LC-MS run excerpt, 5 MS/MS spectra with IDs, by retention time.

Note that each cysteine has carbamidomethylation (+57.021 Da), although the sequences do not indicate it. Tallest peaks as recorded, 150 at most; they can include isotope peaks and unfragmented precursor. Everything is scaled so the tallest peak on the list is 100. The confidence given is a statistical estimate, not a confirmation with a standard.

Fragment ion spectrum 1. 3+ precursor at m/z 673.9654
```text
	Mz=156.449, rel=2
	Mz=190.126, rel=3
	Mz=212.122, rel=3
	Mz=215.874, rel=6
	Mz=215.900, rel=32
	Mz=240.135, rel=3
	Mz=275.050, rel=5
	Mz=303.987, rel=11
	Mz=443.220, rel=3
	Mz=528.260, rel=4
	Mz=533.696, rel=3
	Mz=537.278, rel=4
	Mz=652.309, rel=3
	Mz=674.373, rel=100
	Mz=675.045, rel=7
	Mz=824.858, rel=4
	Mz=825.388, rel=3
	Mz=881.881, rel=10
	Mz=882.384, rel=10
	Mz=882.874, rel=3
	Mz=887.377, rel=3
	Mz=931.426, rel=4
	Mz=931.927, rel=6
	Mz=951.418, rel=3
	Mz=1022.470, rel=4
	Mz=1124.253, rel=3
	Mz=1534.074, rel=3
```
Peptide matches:
1. ASVDGESSHQAGGGQDGAFSR | 90%
PTMs: none | Elemental formula: C80H122N28O34 | Theoretical neutral mass: 2018.8678 Da | Source protein: SH3 and PX domain-containing protein 2B (SH3PXD2B, A0A3Q1LVH9) | Observed mass: 2018.874 Da
Labelled peaks:
mz,ion
240.135,b3-H2O
537.278,y5
652.309,y6
881.881,y18++
882.384,y18++ isotope
931.426,y19++
931.927,y19++ isotope
951.418,y10
1022.470,y11

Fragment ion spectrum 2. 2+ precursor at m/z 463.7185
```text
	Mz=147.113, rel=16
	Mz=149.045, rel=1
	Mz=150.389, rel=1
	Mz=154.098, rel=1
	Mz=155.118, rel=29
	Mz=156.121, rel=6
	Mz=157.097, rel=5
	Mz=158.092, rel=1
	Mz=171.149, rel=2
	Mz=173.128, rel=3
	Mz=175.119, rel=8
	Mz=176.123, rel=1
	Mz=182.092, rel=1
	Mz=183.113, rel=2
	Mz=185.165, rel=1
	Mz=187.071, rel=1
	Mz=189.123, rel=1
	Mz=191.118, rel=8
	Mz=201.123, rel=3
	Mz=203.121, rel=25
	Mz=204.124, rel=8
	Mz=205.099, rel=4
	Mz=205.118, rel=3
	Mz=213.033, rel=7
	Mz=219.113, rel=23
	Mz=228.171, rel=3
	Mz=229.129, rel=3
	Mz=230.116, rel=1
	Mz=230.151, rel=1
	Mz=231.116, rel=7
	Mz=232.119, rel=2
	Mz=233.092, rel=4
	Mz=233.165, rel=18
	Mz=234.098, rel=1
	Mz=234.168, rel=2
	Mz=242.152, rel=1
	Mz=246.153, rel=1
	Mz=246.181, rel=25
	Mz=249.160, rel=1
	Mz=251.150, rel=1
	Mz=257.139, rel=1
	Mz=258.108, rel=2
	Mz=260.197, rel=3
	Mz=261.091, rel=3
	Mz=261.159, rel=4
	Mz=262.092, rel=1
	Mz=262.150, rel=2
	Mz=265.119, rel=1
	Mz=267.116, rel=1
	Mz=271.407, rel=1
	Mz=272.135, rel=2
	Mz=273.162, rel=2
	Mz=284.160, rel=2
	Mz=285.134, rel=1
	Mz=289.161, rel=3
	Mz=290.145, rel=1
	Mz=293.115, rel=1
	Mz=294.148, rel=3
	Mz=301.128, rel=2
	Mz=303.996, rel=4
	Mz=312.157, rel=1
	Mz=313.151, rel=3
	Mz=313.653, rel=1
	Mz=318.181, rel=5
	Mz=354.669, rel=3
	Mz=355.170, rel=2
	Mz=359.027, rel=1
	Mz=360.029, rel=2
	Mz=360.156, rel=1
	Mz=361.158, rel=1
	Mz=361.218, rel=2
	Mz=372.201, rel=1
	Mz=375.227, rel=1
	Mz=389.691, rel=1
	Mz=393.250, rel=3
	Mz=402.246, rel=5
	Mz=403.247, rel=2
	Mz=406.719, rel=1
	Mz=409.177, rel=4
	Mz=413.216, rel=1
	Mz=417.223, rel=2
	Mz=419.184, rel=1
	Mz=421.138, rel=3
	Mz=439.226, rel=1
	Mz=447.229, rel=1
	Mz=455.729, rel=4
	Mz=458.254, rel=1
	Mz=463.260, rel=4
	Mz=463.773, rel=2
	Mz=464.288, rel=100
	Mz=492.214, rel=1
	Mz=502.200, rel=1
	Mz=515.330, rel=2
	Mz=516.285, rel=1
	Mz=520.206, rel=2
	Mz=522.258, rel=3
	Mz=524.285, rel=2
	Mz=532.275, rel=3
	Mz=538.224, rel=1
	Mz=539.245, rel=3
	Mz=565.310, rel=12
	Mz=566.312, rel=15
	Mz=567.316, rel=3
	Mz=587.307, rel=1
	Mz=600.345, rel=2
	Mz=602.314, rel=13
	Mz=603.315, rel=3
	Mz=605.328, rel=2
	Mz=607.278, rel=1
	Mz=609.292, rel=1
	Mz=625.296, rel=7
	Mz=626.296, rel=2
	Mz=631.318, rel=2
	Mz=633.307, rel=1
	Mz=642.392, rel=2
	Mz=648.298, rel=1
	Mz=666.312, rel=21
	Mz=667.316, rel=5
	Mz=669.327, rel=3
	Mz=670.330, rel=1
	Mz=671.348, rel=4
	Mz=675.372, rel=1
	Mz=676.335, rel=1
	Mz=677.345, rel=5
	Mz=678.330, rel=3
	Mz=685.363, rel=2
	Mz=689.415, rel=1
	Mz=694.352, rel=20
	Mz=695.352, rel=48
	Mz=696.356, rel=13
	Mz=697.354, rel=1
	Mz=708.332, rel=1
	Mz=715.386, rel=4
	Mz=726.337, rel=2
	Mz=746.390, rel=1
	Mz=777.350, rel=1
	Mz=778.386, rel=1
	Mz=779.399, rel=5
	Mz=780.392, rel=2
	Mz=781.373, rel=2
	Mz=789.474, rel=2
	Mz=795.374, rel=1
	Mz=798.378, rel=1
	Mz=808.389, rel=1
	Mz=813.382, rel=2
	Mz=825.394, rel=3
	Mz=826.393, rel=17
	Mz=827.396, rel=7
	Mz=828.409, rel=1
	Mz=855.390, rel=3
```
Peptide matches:
1. AGEFLDM[+15.9949]K | 90%
PTMs: oxidation on M7 | Elemental formula: C40H63N9O14S | Theoretical neutral mass: 925.4215 Da | Source protein: Endosome-lysosome associated apoptosis and autophagy regulator 1 (ELAPOR1, A0AAA9SZ40) | Observed mass: 925.422 Da
Labelled peaks:
mz,ion
147.113,y1
230.116,a3
230.151,y2-CH4SO
258.108,b3
294.148,y2
409.177,y3
522.258,y4
605.328,y5-CH4SO
669.327,y5
670.330,y5 isotope
798.378,y6
855.390,y7

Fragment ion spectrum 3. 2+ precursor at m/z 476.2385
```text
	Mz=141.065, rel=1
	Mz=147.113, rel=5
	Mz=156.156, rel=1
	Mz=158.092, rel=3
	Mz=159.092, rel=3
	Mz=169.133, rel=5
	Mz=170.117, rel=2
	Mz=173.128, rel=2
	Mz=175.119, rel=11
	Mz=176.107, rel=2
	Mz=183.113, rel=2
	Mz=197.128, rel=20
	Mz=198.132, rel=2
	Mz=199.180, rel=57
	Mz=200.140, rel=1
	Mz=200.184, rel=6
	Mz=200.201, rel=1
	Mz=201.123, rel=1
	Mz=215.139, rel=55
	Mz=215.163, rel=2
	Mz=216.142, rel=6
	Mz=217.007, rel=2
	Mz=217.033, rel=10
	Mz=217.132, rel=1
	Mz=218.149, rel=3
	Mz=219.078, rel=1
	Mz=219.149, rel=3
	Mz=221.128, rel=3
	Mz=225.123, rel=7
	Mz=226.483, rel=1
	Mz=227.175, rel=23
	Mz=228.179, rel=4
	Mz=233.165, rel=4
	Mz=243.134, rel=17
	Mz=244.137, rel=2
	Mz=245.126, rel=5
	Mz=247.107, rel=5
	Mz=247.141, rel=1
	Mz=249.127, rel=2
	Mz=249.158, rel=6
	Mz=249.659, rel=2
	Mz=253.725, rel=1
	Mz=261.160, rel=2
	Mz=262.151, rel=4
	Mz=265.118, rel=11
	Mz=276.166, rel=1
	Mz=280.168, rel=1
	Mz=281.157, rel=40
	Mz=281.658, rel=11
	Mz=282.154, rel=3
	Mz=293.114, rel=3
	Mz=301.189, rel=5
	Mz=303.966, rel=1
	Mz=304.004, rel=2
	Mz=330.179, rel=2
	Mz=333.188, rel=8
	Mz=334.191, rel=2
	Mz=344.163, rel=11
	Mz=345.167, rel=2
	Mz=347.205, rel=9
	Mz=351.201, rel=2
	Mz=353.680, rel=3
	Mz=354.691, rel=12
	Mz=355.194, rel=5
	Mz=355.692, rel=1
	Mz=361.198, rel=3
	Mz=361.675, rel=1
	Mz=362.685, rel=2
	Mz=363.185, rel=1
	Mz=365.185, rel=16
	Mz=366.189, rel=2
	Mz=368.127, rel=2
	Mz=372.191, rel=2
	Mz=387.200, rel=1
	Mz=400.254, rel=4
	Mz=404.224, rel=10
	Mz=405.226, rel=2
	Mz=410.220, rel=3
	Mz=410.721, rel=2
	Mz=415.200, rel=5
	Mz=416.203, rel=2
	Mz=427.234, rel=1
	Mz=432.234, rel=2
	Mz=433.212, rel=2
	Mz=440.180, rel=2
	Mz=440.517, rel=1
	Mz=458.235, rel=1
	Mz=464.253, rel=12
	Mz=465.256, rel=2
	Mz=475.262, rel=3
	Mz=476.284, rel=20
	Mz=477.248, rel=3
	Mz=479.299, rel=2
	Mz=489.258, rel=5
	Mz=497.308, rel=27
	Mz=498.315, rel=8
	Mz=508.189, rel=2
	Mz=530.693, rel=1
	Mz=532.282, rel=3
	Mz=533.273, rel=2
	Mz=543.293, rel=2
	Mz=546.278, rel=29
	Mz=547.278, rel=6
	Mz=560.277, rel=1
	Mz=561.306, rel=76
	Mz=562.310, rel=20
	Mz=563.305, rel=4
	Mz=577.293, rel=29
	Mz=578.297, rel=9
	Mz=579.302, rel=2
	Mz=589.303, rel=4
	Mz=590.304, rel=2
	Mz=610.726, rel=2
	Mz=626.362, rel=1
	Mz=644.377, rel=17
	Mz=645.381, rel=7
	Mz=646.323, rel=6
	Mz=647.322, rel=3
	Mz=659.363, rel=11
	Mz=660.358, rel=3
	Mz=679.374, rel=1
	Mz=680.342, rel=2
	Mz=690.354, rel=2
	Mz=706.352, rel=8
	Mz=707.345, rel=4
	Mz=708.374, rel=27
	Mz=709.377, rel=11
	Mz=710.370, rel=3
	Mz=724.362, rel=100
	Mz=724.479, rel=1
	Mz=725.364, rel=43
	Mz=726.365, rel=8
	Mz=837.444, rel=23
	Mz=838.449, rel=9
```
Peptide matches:
1. EYLGGAWR | 90%
PTMs: none | Elemental formula: C44H62N12O12 | Theoretical neutral mass: 950.4610 Da | Source protein: Ethanolamine kinase (CHKB, A0A3Q1MPV1) | Observed mass: 950.462 Da
Labelled peaks:
mz,ion
158.092,y1-NH3
159.092,immonium W
175.119,y1
265.118,a2
293.114,b2
361.198,y2
432.234,y3
489.258,y4
546.278,y5
547.278,y5 isotope
659.363,y6

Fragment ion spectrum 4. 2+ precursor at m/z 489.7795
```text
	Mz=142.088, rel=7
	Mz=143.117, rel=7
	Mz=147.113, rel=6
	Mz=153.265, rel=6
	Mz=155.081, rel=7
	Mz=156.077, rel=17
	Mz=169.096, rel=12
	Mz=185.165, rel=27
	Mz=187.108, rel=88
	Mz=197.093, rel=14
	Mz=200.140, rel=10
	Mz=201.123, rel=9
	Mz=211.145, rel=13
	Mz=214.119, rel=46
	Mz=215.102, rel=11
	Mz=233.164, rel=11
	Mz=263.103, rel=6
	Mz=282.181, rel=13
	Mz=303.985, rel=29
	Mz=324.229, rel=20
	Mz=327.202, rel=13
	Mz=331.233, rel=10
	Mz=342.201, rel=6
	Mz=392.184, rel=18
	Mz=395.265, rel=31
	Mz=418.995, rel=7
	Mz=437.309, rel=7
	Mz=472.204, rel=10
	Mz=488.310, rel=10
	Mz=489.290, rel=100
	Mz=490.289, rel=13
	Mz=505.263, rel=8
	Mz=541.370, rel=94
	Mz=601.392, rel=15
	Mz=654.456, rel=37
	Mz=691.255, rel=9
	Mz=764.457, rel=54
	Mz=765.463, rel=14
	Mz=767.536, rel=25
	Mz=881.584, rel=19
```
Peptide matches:
1. DVYLDLLK | 90%
PTMs: none | Elemental formula: C46H75N9O14 | Theoretical neutral mass: 977.5433 Da | Source protein: Target of myb1 like 1 membrane trafficking protein (TOM1L1, F1MY58) | Observed mass: 977.544 Da
Labelled peaks:
mz,ion
147.113,y1
187.108,a2
197.093,b2-H2O
215.102,b2
342.201,internal LDL
392.184,internal YLD
505.263,internal YLDL
601.392,y5
764.457,y6
765.463,y6 isotope

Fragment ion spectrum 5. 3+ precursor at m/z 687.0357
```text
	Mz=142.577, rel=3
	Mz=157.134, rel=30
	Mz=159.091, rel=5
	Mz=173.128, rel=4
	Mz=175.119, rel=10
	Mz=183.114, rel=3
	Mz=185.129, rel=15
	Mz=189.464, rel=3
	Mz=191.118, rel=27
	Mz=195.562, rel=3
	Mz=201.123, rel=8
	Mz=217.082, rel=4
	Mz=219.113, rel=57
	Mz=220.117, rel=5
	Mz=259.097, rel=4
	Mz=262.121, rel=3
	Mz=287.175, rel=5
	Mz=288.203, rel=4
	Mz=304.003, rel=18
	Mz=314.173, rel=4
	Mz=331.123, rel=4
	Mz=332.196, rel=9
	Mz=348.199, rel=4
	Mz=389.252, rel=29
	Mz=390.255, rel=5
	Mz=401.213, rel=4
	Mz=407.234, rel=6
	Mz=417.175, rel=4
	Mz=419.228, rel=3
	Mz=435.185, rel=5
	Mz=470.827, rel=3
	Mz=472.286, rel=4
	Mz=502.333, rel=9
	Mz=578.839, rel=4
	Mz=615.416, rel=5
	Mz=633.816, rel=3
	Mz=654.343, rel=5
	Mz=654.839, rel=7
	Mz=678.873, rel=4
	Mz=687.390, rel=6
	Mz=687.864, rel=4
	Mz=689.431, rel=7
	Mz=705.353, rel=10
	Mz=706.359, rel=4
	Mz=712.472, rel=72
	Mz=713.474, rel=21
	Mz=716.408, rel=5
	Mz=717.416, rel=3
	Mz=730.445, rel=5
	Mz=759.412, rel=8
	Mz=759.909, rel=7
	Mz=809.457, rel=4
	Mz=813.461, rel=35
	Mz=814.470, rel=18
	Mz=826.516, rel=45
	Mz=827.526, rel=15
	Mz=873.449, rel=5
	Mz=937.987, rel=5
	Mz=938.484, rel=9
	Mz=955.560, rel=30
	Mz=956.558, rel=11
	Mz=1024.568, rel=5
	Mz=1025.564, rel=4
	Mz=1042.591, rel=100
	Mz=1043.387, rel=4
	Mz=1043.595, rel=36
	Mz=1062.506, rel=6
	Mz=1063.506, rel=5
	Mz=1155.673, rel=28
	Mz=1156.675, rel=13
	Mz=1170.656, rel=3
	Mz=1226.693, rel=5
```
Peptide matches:
1. ALEEVPIHIEDPPFPSIR | 99%
PTMs: none | Elemental formula: C95H147N23O28 | Theoretical neutral mass: 2058.0786 Da | Source protein: Capping protein regulator and myosin 1 linker 1 (CARMIL1, A0AAA9SUW9) | Observed mass: 2058.085 Da
Labelled peaks:
mz,ion
157.134,a2
175.119,y1
185.129,b2
288.203,y2
314.173,b3
407.234,y7++
472.286,y4
654.343,y11++
654.839,y11++ isotope
716.408,y6
717.416,y6 isotope
759.412,y13++
759.909,y13++ isotope
813.461,y7
814.470,y7 isotope
937.987,y16++
938.484,y16++ isotope
Probably co-isolated: FAISENPLITLR/2 at m/z 687.39, with b2 219.113, b3 332.196, y3 389.252, b4 419.228, y4 502.333, y5 615.416, y6 712.472, y7 826.516, y8 955.560, y9 1042.591, y10 1155.673

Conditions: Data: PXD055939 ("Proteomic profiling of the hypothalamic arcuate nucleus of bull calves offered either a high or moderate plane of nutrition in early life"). Sample source (organism): Bos taurus. The study asks how a high versus moderate plane of nutrition from 2 to 12 weeks of age affects the proteome of the hypothalamic arcuate nucleus in dairy bull calves, in the context of earlier reproductive development. Arcuate nucleus tissue was collected at 12 weeks of age from calves in both diet groups and analysed by label-free proteomics, alongside miRNA and mRNA sequencing. The protease used was trypsin. Run on Q Exactive HF, fragmented with HCD.